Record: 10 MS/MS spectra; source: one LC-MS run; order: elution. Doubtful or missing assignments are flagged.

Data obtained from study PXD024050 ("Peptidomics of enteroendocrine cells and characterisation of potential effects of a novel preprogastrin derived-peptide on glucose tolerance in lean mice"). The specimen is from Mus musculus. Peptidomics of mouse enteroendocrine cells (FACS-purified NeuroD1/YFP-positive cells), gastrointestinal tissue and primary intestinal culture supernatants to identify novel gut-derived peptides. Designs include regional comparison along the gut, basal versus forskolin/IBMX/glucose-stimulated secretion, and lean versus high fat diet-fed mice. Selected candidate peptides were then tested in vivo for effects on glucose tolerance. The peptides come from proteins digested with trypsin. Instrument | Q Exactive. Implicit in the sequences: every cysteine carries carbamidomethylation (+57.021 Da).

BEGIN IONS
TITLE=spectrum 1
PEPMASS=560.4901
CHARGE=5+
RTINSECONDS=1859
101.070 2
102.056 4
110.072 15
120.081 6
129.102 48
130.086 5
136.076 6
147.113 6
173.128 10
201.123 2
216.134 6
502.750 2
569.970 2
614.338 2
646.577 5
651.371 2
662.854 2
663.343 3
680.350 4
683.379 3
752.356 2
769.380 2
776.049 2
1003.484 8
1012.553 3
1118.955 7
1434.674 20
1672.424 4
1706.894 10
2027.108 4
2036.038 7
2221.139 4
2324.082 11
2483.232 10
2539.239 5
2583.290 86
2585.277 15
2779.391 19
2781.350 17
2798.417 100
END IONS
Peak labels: 101.070 [imm(Q)]; 102.056 [imm(E)]; 110.072 [imm(H)]; 129.102 [y1-H2O]; 130.086 [y1-NH3]; 147.113 [y1]; 216.134 [b2]; 614.338 [b11++]; 683.379 [y6]; 1434.674 [y12]; 2539.239 [b22]; 2583.290 [y22]; 2798.417 [prec]
Assignment: SKTSNRPLMVIHHLDECPHSQALK 0.90
Share of listed intensity explained: 64%; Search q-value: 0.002; Observed mass: 2797.414 Da; Residues whose order the peaks leave open: S1-K2, T3-I11, H13-P18, H19-A22

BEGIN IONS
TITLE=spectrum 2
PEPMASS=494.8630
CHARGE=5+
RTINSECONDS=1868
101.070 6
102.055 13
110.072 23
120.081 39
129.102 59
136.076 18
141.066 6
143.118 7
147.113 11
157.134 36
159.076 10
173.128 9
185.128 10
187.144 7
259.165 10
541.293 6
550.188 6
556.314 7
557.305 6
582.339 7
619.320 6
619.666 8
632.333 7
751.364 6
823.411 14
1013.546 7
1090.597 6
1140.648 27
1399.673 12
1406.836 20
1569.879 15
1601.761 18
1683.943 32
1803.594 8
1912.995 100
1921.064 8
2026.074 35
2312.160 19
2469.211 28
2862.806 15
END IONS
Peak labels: 102.055 [imm(E)]; 110.072 [imm(H)]; 129.102 [y1-H2O]; 147.113 [y1]; 157.134 [a2]; 185.128 [b2]; 557.305 [y15+++]; 619.320 [y17+++]; 823.411 [y7]; 1013.546 [y19++]; 1912.995 [y18]; 2026.074 [y19]
Assignment: AIEMLGGELGSKKPVHPNDHVNK 0.90
Share of listed intensity explained: 47%; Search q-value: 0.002; Observed mass: 2469.279 Da; Residues whose order the peaks leave open: A1-I2, E3-M4, G7-E8, L9-H16, P17-N22

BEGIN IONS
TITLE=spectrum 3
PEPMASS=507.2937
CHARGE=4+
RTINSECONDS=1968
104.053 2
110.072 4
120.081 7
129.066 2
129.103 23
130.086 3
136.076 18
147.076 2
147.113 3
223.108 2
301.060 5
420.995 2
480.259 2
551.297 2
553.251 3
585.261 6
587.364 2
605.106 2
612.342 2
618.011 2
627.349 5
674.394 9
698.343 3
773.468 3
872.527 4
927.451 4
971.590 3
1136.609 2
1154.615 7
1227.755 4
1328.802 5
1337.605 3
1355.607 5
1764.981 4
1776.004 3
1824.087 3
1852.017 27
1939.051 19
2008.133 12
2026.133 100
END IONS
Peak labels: 129.103 [y1-H2O]; 130.086 [y1-NH3]; 147.113 [y1]; 585.261 [b5]; 587.364 [y6]; 627.349 [b12++]; 674.394 [y7]; 698.343 [b6]; 773.468 [y8]; 872.527 [y9]; 927.451 [b9]; 971.590 [y10]; 1136.609 [b11-H2O]; 1154.615 [b11]; 1227.755 [y13]; 1328.802 [y14]; 1824.087 [y18]; 2026.133 [prec]
Assignment: SDRPELTGAKVVVSGGRGLK 0.90
Share of listed intensity explained: 59%; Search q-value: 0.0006; Observed mass: 2025.146 Da; Residues whose order the peaks leave open: S1-D2, R3-E5, G8-A9, G15-L19

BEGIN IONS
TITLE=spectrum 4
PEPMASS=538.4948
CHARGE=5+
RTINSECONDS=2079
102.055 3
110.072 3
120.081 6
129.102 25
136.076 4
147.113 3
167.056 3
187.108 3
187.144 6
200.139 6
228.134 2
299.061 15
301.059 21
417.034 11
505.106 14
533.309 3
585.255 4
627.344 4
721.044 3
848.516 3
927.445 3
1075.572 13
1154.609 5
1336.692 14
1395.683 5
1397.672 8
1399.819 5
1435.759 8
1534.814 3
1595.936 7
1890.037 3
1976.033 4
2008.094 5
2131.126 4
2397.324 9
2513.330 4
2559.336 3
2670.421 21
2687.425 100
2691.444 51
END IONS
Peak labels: 102.055 [imm(E)]; 120.081 [imm(F)]; 129.102 [y1-H2O]; 147.113 [y1]; 585.255 [b5]; 627.344 [b12++]; 927.445 [b9]; 1154.609 [b11]; 1336.692 [y13]; 1435.759 [y14]; 1534.814 [y15]; 1890.037 [y19]; 2008.094 [b20]
Assignment: SDRPELTGAKVVVSGGRGLKSGENFK 0.90
Share of listed intensity explained: 21%; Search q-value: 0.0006; Observed mass: 2687.438 Da; Residues whose order the peaks leave open: S1-E5, L6-T7, G8-A9, K10-V11, S14-K20, S21-F25

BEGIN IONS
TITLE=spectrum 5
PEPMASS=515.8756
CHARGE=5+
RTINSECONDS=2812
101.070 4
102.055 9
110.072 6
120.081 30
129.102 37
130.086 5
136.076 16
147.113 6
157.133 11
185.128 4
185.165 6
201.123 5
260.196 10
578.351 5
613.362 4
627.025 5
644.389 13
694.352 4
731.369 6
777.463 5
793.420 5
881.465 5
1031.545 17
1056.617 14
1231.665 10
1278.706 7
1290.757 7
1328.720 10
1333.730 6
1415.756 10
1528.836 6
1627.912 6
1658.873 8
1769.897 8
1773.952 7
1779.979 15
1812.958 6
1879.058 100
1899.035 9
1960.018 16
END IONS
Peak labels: 102.055 [imm(E)]; 110.072 [imm(H)]; 120.081 [imm(F)]; 129.102 [y1-H2O]; 130.086 [y1-NH3]; 136.076 [imm(Y)]; 147.113 [y1]; 260.196 [y2]; 881.465 [y7]; 1278.706 [y11]; 1415.756 [y12]; 1528.836 [y13]; 1627.912 [y14]
Assignment: SDKNNEFIVIHNGIITNYKDLK 0.90
Share of listed intensity explained: 33%; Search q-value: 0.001; Observed mass: 2574.342 Da; Residues whose order the peaks leave open: S1-I8, N12-I15, T16-D20

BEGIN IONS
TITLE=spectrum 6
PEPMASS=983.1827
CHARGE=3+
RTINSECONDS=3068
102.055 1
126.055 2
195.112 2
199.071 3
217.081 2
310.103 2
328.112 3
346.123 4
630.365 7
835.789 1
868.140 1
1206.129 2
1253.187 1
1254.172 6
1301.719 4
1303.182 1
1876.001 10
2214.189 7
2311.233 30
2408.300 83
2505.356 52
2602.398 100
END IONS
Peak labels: 102.055 [a1]; 195.112 [internal PP]; 199.071 [b2-H2O]; 217.081 [b2]; 328.112 [b3-H2O]; 346.123 [b3]; 630.365 [y5]; 868.140 [y24+++]; 1253.187 [y23++]; 1301.719 [y24++]; 1876.001 [y17]; 2214.189 [y20]; 2311.233 [y21]; 2408.300 [y22]; 2505.356 [y23]; 2602.398 [y24]
Assignment: (+42.01)-SSEPPPPPLQPPTHQTSVGLLDTPRTR 0.90
Share of listed intensity explained: 96%; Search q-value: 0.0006; Observed mass: 2946.526 Da; Residues whose order the peaks leave open: S1-S2, P8-Q10, P11-D22, T23-R27

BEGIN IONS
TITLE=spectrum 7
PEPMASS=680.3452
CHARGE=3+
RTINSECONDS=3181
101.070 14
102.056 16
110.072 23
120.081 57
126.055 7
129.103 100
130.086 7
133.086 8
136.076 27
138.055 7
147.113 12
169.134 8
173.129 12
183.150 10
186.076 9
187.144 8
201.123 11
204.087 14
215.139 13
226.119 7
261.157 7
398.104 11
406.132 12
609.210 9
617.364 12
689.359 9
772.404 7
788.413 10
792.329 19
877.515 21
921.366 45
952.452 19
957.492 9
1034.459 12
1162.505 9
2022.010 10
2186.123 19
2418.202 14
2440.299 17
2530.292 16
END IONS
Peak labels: 101.070 [imm(Q)]; 102.056 [a1]; 120.081 [imm(F)]; 129.103 [y1-H2O]; 130.086 [y1-NH3]; 136.076 [imm(Y)]; 147.113 [y1]; 261.157 [y2]; 617.364 [y5]; 792.329 [b6]; 877.515 [y7]; 921.366 [b7]; 1034.459 [b8]; 1162.505 [b9]
Assignment: (+42.01)-SRNYNDELQFLDKINK 0.90
Share of listed intensity explained: 54%; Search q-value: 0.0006; Observed mass: 2038.014 Da; Residues whose order the peaks leave open: S1-D6, F10-L11, D12-I14

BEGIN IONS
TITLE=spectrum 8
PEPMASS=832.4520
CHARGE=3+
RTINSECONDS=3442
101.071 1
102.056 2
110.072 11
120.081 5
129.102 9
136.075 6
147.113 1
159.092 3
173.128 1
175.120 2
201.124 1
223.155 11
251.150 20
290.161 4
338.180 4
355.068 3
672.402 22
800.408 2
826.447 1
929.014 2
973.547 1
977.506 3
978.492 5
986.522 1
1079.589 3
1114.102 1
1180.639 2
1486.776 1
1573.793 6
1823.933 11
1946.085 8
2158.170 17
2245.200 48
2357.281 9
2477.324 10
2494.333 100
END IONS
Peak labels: 101.071 [imm(Q)]; 110.072 [imm(H)]; 120.081 [imm(F)]; 136.075 [imm(Y)]; 173.128 [internal LS-CO]; 175.120 [y1]; 201.124 [internal LS]; 223.155 [a2]; 251.150 [b2]; 338.180 [b3]; 672.402 [y6]; 826.447 [prec-H2O+++]; 973.547 [y17++]; 1079.589 [y19++]; 1114.102 [y20-H2O++]; 1823.933 [b16]; 1946.085 [y17]; 2158.170 [y19]; 2245.200 [y20]
Assignment: HLSPDGQYVPRIVFVDPSLTVR 0.60; other 0.40
Observed mass: 2494.334 Da

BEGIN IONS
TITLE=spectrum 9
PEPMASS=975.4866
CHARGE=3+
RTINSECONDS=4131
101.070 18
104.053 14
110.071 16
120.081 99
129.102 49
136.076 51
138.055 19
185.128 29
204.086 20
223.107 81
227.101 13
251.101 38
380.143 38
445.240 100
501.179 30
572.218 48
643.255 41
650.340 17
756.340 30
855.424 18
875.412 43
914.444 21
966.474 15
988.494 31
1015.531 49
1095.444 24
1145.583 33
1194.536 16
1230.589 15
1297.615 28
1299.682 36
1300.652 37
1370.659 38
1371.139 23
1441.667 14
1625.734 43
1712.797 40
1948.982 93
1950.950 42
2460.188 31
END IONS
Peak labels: 104.053 [imm(M)]; 120.081 [imm(F)]; 129.102 [y1-H2O]; 136.076 [imm(Y)]; 185.128 [b2]; 445.240 [y4]; 650.340 [y12++]; 756.340 [y7-H2O]; 875.412 [y8]; 988.494 [y9]; 1299.682 [y12]; 1370.659 [y25++]; 1441.667 [b13]; 1625.734 [b15]
Assignment: IAFGGEMDEATRYLAPTILTDVDPNSK 0.60; other 0.40
Observed mass: 2923.438 Da

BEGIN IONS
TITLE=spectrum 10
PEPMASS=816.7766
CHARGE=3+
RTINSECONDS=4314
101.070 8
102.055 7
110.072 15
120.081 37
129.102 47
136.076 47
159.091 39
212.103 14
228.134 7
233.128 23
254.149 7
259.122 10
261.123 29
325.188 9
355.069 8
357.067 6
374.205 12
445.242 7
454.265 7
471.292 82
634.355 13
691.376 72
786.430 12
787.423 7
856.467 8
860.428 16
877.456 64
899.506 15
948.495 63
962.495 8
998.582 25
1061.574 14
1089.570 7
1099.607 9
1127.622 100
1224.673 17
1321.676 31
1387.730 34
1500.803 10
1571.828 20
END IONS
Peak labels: 102.055 [imm(E)]; 129.102 [y1-H2O]; 136.076 [imm(Y)]; 159.091 [imm(W)]; 212.103 [internal PN]; 228.134 [internal IN]; 233.128 [internal PY-CO]; 254.149 [b3-H2O]; 261.123 [internal PY]; 325.188 [internal PNL]; 374.205 [internal PYI]; 445.242 [internal PYIA]; 454.265 [y4-NH3]; 471.292 [y4]; 634.355 [y5]; 691.376 [y6]; 786.430 [b7]; 860.428 [y7-NH3]; 877.456 [y7]; 899.506 [b8]; 948.495 [y8]; 998.582 [b9]; 1061.574 [y9]; 1127.622 [b10]; 1224.673 [b11]; 1387.730 [b12]
Assignment: ASINMLRIVEPYIAWGYPNLK 0.99
Share of listed intensity explained: 81%; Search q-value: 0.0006; Observed mass: 2447.308 Da; Residues whose order the peaks leave open: A1-R7, P18-K21